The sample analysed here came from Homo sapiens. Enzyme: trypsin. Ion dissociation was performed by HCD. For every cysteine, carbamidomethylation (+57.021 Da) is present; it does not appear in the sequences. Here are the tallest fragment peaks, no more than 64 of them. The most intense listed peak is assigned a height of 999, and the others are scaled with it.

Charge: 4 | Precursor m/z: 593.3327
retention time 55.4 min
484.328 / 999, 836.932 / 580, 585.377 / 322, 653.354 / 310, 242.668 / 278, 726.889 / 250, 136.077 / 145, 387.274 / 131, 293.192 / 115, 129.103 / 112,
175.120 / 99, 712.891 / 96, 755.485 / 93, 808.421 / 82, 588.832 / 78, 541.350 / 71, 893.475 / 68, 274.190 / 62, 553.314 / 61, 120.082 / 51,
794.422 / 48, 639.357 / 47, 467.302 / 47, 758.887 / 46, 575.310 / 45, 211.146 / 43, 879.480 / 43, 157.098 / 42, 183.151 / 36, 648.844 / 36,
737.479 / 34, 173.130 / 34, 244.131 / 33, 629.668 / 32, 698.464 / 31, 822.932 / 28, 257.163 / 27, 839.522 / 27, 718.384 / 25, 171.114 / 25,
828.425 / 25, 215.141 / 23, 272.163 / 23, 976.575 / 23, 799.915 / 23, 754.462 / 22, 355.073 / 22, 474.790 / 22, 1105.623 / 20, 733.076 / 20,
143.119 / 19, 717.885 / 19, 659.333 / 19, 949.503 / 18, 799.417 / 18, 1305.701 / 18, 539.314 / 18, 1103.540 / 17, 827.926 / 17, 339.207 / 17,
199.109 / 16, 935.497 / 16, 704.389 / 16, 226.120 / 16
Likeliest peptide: GVSINVLRHEAEFYGITPLVR
Probability correct: 99%
Monoisotopic mass: 2369.2856 Da
Share of listed intensity explained: 87%
Protein match: BTB/POZ domain-containing protein KCTD3 (KCTD3, Q9Y597)
Protein positions: 87-107
Protein's organism: Homo sapiens
Observed mass: 2369.302 Da
Stretches of unproven order: G1-V2, I4-R8
Interpreted peaks: [(120.082, "imm(F)"), (129.103, "a2"), (136.077, "imm(Y)"), (143.119, "internal-GI-CO"), (157.098, "b2"), (171.114, "internal-GI"), (175.120, "y1"), (183.151, "internal-PL-CO"), (199.109, "internal-TP"), (211.146, "internal-PL"), (215.141, "internal-IT"), (226.120, "b3-H2O"), (242.668, "y4²⁺"), (244.131, "b3"), (257.163, "y2-NH3"), (272.163, "internal-GIT"), (274.190, "y2"), (293.192, "y5²⁺"), (339.207, "b4-H2O"), (387.274, "y3"), (467.302, "y4-NH3"), (484.328, "y4"), (553.314, "b10²⁺"), (585.377, "y5"), (588.832, "b11²⁺"), (629.668, "b17³⁺"), (653.354, "b12²⁺"), (698.464, "y6"), (717.885, "b13-H2O²⁺"), (718.384, "b13-H2O²⁺ M+1"), (726.889, "b13²⁺"), (737.479, "y7-H2O"), (755.485, "y7"), (799.417, "b14-H2O²⁺"), (799.915, "b14-NH3²⁺"), (808.421, "b14²⁺"), (827.926, "b15-H2O²⁺"), (828.425, "b15-NH3²⁺"), (836.932, "b15²⁺"), (839.522, "b8"), (893.475, "b16²⁺"), (976.575, "b9"), (1105.623, "b10"), (1305.701, "b12")]